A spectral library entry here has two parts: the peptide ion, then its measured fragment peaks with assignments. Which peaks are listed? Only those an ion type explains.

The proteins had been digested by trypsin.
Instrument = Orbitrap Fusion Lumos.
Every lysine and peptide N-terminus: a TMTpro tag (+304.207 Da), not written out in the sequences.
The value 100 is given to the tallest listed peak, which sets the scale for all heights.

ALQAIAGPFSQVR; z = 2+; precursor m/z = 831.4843
305.213 36 intact tag
348.256 36 a1
376.250 100 b1
489.279 12 y4
489.333 49 b2
617.392 72 b3
688.429 53 b4
733.399 14 y6
773.391 14 y7-NH3
790.418 23 y7
801.512 43 b5
822.977 22 precursor-NH3++
861.455 36 y8
872.550 31 b6
929.569 18 b7
974.542 21 y9
1045.578 36 y10
1173.637 35 y11
1174.636 47 y11 13C
1286.708 24 y12
P(correct): 0.99

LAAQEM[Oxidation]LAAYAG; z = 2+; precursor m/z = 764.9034
136.076 20 Y immonium
305.214 13 intact tag
310.139 6 y3
329.145 7 AQE internal
390.170 7 EM[Oxidation]L internal
405.144 25 QEM[Oxidation] internal
418.299 21 b1
489.336 63 b2
560.373 84 b3
660.433 5 a4
688.431 100 b4
817.473 75 b5
900.508 13 b6-CH4SO
946.507 4 b6-H2O
964.510 59 b6
1013.592 7 b7-CH4SO
1077.590 11 b7
1148.628 9 b8
1155.672 5 b9-CH4SO
1219.660 7 b9
P(correct): 0.99

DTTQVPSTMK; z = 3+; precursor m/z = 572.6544
157.097 9 PS-CO internal
185.092 9 PS internal
268.129 13 PST-H2O internal
286.139 4 PST internal
305.214 6 intact tag
333.202 3 y3-H2O++
420.241 16 b1
425.242 4 y5-H2O++
434.251 23 y5++
451.320 53 y1
493.296 3 a2
503.278 6 b2-H2O
521.289 19 b2
582.360 33 y2
604.326 25 b3-H2O
622.337 29 b3
665.396 3 y3-H2O
683.408 28 y3
722.400 20 a4
732.383 12 b4-H2O
750.395 100 b4
770.439 30 y4
821.468 9 a5
849.464 26 b5
867.492 43 y5
966.565 1 y6
P(correct): 0.99